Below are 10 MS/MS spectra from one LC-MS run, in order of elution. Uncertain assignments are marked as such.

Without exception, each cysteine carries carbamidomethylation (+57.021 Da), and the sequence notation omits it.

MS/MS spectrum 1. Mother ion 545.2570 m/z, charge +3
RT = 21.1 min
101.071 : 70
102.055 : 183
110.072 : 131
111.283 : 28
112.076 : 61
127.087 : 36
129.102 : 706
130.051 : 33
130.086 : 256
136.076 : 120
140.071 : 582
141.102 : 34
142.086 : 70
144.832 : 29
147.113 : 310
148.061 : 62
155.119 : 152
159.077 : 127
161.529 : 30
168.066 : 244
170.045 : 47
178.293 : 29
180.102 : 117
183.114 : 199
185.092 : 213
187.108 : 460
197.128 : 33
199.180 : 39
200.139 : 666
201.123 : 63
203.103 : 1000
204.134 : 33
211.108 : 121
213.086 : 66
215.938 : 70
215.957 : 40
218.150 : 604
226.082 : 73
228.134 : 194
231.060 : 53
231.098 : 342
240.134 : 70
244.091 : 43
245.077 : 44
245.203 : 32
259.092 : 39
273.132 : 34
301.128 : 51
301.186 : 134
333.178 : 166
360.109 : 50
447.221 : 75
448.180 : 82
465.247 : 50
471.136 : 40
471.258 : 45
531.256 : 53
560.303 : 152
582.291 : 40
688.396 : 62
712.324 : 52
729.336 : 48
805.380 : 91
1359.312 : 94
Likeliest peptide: TENLDDEEKLNN[Deamidated]AK
Confidence in the match: 99%
Matched intensity: 51%
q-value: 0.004
Protein match: Plastin-2 (Lcp1, Q61233)
Peak annotations: 147.113 y1 | 218.150 y2 | 333.178 y3 | 447.221 y4 | 560.303 y5 | 688.396 y6 | 531.256 y9++ | 231.098 b2 | 129.102 y1-H2O | 130.086 y1-NH3 | 200.139 y2-H2O | 201.123 y2-NH3 | 213.086 b2-H2O | 203.103 a2 | 471.258 int(KLNN[Deamidated]) | 102.055 imm E

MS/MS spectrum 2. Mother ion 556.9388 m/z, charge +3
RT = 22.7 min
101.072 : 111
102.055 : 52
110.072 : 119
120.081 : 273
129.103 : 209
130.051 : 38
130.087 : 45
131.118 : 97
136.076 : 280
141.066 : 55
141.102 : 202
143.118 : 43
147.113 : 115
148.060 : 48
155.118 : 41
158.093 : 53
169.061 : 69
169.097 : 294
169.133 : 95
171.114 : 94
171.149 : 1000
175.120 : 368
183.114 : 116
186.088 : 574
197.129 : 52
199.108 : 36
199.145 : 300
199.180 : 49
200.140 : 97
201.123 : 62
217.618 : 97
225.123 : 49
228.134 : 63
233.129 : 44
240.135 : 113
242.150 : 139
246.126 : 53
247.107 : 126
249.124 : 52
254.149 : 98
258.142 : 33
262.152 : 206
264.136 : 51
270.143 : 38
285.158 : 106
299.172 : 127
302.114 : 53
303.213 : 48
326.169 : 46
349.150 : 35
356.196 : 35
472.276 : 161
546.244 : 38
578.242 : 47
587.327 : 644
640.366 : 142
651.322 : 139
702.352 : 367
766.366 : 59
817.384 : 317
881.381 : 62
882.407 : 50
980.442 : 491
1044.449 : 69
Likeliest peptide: VVANLQYDDGSGM[Oxidation]KR
Confidence in the match: 99%
Matched intensity: 51%
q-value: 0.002
Protein match: DNA damage-binding protein 1 (Ddb1, Q3U1J4)
Peak annotations: 175.120 y1 | 303.213 y2 | 651.322 y6 | 326.169 y6++ | 766.366 y7 | 881.381 y8 | 1044.449 y9 | 199.145 b2 | 158.093 y1-NH3 | 587.327 y6-CH4SO | 702.352 y7-CH4SO | 817.384 y8-CH4SO | 980.442 y9-CH4SO | 578.242 y10-NH3++ | 171.149 a2 | 285.158 int(VAN) | 299.172 int(ANL) | 356.196 int(NLQ) | 101.072 imm Q | 136.076 imm Y

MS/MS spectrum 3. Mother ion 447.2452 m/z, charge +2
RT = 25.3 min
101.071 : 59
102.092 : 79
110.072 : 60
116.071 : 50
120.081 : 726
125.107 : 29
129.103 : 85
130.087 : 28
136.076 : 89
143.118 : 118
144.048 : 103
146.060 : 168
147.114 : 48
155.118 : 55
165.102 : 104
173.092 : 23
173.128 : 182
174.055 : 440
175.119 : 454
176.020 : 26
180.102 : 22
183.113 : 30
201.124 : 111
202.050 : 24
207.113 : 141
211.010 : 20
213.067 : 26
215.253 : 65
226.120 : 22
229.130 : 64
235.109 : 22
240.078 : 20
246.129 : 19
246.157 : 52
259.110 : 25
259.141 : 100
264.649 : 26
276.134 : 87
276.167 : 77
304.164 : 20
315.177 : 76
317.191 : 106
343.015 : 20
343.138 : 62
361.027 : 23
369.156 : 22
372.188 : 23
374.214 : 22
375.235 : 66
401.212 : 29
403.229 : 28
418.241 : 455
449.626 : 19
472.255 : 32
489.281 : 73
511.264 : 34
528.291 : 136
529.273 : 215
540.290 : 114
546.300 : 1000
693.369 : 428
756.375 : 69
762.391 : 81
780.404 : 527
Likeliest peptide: LSFQTAAR
Confidence in the match: 99%
Matched intensity: 66%
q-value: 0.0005
Protein match: UDP-glucose:glycoprotein glucosyltransferase 1 (Uggt1, Q6P5E4)
Peak annotations: 175.119 y1 | 246.157 y2 | 317.191 y3 | 418.241 y4 | 546.300 y5 | 693.369 y6 | 780.404 y7 | 201.124 b2 | 229.130 y2-NH3 | 401.212 y4-NH3 | 528.291 y5-H2O | 529.273 y5-NH3 | 264.649 y5-H2O++ | 762.391 y7-H2O | 183.113 b2-H2O | 173.128 a2 | 173.092 int(TA) | 207.113 int(SF-CO) | 235.109 int(SF) | 276.134 int(FQ) | 372.188 int(QTAA) | 101.071 imm Q | 120.081 imm F

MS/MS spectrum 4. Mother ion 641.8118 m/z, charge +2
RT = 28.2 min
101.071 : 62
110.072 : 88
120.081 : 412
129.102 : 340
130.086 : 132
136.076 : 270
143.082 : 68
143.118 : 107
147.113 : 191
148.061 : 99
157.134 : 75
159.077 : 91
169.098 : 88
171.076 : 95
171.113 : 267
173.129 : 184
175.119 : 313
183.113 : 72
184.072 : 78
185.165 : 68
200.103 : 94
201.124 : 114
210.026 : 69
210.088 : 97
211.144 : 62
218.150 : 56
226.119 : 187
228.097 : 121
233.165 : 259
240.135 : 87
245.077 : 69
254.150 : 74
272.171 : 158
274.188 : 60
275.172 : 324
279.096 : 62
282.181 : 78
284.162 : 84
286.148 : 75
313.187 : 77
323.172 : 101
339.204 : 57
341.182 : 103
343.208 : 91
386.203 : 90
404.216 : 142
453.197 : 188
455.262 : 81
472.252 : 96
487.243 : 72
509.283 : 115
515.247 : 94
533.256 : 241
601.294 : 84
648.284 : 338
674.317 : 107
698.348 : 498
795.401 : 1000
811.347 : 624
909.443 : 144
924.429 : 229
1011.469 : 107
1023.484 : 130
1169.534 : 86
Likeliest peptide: IGTSLYDEEGAK
Confidence in the match: 99%
Matched intensity: 39%
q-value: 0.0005
Protein match: Phosphoglycerate kinase 1 (Pgk1, P09411)
Peak annotations: 147.113 y1 | 218.150 y2 | 275.172 y3 | 404.216 y4 | 533.256 y5 | 648.284 y6 | 811.347 y7 | 924.429 y8 | 1011.469 y9 | 1169.534 y11 | 171.113 b2 | 129.102 y1-H2O | 130.086 y1-NH3 | 201.124 y2-NH3 | 386.203 y4-H2O | 515.247 y5-H2O | 254.150 b3-H2O | 341.182 b4-H2O | 143.118 a2 | 136.076 imm Y

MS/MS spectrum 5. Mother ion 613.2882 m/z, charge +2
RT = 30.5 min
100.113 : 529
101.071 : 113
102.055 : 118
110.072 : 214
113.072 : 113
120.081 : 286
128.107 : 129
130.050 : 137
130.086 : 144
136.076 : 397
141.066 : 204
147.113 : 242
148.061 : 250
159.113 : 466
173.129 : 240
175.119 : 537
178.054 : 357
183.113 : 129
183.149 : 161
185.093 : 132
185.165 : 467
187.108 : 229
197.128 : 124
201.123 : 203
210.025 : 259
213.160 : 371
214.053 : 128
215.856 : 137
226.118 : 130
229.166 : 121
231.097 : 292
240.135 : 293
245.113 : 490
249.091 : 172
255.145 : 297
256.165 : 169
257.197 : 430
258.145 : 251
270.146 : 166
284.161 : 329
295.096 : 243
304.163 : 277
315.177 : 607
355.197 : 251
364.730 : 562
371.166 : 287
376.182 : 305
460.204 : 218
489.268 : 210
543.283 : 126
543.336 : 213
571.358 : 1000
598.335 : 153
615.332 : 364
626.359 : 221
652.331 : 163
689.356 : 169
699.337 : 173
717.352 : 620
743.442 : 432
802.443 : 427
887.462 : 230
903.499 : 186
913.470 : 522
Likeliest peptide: DRLSASSLTM[Oxidation]E
Confidence in the match: 60%
Peak annotations: 148.061 y1 | 295.096 y2 | 543.283 b5 | 717.352 b7 | 130.050 y1-H2O | 231.097 y2-CH4SO | 699.337 b7-H2O | 913.470 b9-H2O | 689.356 a7 | 102.055 imm E

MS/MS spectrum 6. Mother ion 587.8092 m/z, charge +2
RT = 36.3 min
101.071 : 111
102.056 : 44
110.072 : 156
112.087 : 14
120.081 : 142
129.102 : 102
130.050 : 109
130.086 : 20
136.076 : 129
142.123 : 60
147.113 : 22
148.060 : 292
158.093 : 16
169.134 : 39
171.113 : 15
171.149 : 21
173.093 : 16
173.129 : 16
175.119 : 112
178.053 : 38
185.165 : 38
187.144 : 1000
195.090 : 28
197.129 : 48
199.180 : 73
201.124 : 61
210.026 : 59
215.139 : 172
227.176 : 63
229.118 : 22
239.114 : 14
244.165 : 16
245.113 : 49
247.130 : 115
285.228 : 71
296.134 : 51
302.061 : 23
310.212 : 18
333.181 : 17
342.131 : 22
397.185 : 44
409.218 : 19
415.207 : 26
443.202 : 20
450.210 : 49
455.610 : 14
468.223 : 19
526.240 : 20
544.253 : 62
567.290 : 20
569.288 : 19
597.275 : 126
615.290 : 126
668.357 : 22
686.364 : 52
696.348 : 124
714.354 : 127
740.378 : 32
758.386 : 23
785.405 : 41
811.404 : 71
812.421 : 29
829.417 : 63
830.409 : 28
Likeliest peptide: TIFTGHTAVVE
Confidence in the match: 98%
Matched intensity: 54%
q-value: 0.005
Protein match: Histone-binding protein RBBP4 (Rbbp4, Q60972)
Peak annotations: 148.060 y1 | 247.130 y2 | 215.139 b2 | 758.386 b7 | 829.417 b8 | 415.207 b8++ | 130.050 y1-H2O | 229.118 y2-H2O | 197.129 b2-H2O | 740.378 b7-H2O | 811.404 b8-H2O | 187.144 a2 | 171.113 int(AV) | 173.093 int(TA) | 239.114 int(HT) | 296.134 int(TGH) | 397.185 int(TGHT) | 409.218 int(HTAV) | 443.202 int(FTGH) | 102.056 imm E | 110.072 imm H | 120.081 imm F

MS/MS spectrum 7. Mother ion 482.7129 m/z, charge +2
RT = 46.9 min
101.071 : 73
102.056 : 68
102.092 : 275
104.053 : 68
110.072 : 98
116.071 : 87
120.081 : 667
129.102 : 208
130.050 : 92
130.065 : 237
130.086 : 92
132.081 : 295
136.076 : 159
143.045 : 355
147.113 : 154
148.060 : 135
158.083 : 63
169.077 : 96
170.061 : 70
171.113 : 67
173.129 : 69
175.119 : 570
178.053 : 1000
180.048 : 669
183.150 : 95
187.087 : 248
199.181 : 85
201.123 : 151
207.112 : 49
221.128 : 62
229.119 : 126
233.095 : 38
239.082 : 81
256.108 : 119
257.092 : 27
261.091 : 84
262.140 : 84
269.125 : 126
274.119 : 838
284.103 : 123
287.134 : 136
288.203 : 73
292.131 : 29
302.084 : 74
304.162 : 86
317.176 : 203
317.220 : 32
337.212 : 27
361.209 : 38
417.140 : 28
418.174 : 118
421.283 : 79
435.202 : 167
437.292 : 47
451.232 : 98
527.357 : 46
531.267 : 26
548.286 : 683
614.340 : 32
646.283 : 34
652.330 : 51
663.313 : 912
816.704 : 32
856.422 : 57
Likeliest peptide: DWDLMER
Confidence in the match: 99%
Matched intensity: 34%
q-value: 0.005
Peak annotations: 175.119 y1 | 304.162 y2 | 435.202 y3 | 548.286 y4 | 663.313 y5 | 417.140 b3 | 287.134 y2-NH3 | 418.174 y3-NH3 | 646.283 y5-NH3 | 284.103 b2-H2O | 274.119 a2 | 102.056 imm E | 104.053 imm M

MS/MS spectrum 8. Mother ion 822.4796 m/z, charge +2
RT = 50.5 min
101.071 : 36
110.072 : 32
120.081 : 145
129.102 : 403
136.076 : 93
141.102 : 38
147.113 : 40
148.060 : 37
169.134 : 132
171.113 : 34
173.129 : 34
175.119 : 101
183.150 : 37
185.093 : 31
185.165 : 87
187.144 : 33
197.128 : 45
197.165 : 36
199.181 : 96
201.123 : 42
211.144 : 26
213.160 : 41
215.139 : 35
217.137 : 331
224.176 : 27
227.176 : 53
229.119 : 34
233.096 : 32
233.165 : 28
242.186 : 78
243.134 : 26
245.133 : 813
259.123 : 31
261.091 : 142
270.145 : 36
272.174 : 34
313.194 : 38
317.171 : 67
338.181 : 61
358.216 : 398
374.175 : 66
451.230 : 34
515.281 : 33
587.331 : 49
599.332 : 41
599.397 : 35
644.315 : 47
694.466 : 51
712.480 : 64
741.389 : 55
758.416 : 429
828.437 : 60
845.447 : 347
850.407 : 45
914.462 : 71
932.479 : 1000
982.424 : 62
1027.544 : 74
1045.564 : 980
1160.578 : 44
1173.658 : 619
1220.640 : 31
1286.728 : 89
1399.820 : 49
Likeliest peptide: IMLIKLSSPATLNSR
Confidence in the match: 99%
Matched intensity: 72%
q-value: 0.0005
Protein match: Trypsin (P00761)
Peak annotations: 175.119 y1 | 758.416 y7 | 845.447 y8 | 932.479 y9 | 1045.564 y10 | 1173.658 y11 | 587.331 y11++ | 1399.820 y13 | 245.133 b2 | 358.216 b3 | 599.397 b5 | 712.480 b6 | 741.389 y7-NH3 | 914.462 y9-H2O | 1027.544 y10-H2O | 694.466 b6-H2O | 217.137 a2 | 173.129 int(LS-CO) | 185.093 int(SP) | 187.144 int(TL-CO) | 197.128 int(TL-H2O) | 199.181 int(LI-CO) | 201.123 int(LS) | 215.139 int(TL) | 227.176 int(LI) | 242.186 int(IK) | 270.145 int(PAT)

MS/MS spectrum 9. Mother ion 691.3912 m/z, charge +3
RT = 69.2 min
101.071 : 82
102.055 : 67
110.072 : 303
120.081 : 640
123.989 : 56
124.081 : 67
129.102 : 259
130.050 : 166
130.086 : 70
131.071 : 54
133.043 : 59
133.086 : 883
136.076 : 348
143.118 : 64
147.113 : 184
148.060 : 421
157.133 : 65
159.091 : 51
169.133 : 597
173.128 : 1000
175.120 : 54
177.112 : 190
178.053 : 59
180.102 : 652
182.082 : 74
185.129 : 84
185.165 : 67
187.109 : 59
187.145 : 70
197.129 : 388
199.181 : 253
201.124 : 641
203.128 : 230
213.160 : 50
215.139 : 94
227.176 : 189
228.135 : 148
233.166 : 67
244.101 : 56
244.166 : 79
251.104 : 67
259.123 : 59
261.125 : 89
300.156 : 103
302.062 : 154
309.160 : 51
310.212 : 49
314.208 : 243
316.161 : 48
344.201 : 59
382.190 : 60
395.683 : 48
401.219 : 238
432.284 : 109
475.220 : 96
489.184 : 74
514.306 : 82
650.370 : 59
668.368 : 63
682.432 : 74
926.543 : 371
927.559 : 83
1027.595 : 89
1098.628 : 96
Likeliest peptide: TVIM[Oxidation]PVFGIATPFHIATIK
Confidence in the match: 90%
Matched intensity: 39%
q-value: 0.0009
Peak annotations: 147.113 y1 | 432.284 y4 | 682.432 y6 | 926.543 y8 | 1027.595 y9 | 514.306 y9++ | 1098.628 y10 | 201.124 b2 | 314.208 b3 | 129.102 y1-H2O | 130.086 y1-NH3 | 173.128 a2 | 382.190 int(PFH) | 401.219 int(PVFG) | 110.072 imm H | 120.081 imm F

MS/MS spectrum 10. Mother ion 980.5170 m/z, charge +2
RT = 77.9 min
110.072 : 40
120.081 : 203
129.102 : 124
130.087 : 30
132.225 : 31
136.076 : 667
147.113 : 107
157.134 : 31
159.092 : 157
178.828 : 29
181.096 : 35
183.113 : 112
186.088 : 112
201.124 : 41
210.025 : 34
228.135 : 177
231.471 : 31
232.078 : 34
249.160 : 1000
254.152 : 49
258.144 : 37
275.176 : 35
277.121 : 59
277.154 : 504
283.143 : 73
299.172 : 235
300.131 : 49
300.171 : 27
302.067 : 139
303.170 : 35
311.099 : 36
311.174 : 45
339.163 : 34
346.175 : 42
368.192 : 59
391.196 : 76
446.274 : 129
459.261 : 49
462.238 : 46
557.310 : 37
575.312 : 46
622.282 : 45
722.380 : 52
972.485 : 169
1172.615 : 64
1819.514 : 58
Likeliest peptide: LYLNAGGVTVSYFEWLK
Confidence in the match: 80%
Peak annotations: 147.113 y1 | 446.274 y3 | 722.380 y5 | 972.485 y7 | 1172.615 y9 | 277.154 b2 | 575.312 b5 | 129.102 y1-H2O | 130.087 y1-NH3 | 557.310 b5-H2O | 249.160 a2 | 183.113 int(VT-H2O) | 186.088 int(NA) | 201.124 int(VT) | 228.135 int(LN) | 258.144 int(GVT) | 299.172 int(LNA) | 300.131 int(NAGG) | 300.171 int(WL) | 391.196 int(YLN) | 462.238 int(YLNA) | 120.081 imm F | 136.076 imm Y | 159.092 imm W

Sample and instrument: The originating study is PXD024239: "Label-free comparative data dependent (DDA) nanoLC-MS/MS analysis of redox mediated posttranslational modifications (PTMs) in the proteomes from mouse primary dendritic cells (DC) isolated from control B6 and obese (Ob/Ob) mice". Origin (species): Mus musculus. Splenic dendritic cells (Flt3-L expanded) lysed; reduced (TCEP), alkylated (iodoacetamide), digested with Lys-C, trypsin and Glu-C; C18 desalted. Easy nLC 1000, 120 min gradient, Q Exactive HF positive DDA top15 HCD; technical duplicates. Protease for the digest: trypsin. These spectra were measured on Q Exactive HF.